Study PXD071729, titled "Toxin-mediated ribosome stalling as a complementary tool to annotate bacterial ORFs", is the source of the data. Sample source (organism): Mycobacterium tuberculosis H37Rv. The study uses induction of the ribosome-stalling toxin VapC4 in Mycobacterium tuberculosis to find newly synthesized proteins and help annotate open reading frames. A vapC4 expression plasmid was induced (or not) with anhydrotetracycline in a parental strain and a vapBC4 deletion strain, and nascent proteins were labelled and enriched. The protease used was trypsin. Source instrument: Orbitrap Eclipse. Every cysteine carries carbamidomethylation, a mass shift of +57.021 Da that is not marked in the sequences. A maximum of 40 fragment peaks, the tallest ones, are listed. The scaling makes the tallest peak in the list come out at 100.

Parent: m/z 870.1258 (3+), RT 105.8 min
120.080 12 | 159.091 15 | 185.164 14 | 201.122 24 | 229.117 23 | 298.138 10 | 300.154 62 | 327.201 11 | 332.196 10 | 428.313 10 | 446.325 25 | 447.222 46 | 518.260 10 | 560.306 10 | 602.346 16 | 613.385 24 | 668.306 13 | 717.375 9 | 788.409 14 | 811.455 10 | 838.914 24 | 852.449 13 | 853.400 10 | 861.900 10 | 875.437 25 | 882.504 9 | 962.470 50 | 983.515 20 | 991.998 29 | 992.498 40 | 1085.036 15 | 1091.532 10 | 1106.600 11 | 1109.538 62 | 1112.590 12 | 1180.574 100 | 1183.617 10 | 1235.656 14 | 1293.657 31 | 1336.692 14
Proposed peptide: VIGGLWPAELSSNTAETATLAEHLK
Confidence: 90%
Could also be: n/a
Calculated mass: 2607.3544 Da | Error: +0.4 ppm | Cleavages seen: 7 of 24 | Protein: Transmembrane protein (Rv0029, P71599) | Organism: Mycobacterium tuberculosis | Order not shown by the fragments: V1-G4, P7-T14, E16-T17, T19-K25
Fragment matches: 992.498 y19^2+ iso1 | 991.998 y19^2+ | 159.091 imm. W | 1085.036 y20^2+ | 185.164 a2 | 1112.590 y10 | 327.201 b4 | 1183.617 y11 | 811.455 y7 | 882.504 y8
Likely co-fragmented peptide: DLAFIAFSSADGDLVAK, charge 2, m/z 870.45; its peaks: 229.117 b2 | 300.154 b3 | 447.222 b4 | 560.306 b5 | 602.346 y6 | 717.375 y7 | 788.409 y8 | 875.437 y9 | 962.470 y10 | 1109.538 y11 | 1180.574 y12 | 1293.657 y13